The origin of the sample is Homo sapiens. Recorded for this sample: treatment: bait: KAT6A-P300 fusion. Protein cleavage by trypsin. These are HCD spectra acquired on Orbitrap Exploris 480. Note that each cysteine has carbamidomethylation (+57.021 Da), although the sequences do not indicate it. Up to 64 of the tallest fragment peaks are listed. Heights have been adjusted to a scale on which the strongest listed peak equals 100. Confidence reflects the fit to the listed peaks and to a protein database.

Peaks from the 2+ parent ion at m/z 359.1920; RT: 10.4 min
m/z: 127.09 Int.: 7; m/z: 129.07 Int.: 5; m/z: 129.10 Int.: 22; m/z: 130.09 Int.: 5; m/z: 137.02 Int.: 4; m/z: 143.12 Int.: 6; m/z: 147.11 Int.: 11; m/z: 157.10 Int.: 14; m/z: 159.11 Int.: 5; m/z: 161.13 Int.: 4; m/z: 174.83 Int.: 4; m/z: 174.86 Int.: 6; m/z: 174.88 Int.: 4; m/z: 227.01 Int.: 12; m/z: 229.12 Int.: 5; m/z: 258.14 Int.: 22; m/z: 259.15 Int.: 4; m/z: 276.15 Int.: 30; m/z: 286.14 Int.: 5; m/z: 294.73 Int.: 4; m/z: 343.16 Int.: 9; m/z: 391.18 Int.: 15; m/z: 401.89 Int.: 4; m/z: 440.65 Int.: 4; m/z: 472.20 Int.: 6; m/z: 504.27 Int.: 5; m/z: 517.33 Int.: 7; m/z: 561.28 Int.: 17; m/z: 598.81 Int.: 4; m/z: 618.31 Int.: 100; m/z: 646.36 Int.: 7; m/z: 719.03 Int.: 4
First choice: VGGLDEK [99%]
Modifications: none
Calculated monoisotopic mass: 716.3705 Da
Precursor mass error: -1.4 ppm
Share of listed intensity explained: 73%
Backbone bonds with an ion: 6 of 6
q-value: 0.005
From protein: Splicing factor 3B subunit 4 (SF3B4, Q15427)
Species: Homo sapiens
Neutral mass: 716.369 Da
What each peak is: a2 (129.10); y1-NH3 (130.09); y1 (147.11); b2 (157.10); internal LD (229.12); y2-H2O (258.14); y2 (276.15); internal GLD (286.14); internal GGLD (343.16); y3 (391.18); y4 (504.27); y5 (561.28); y6 (618.31)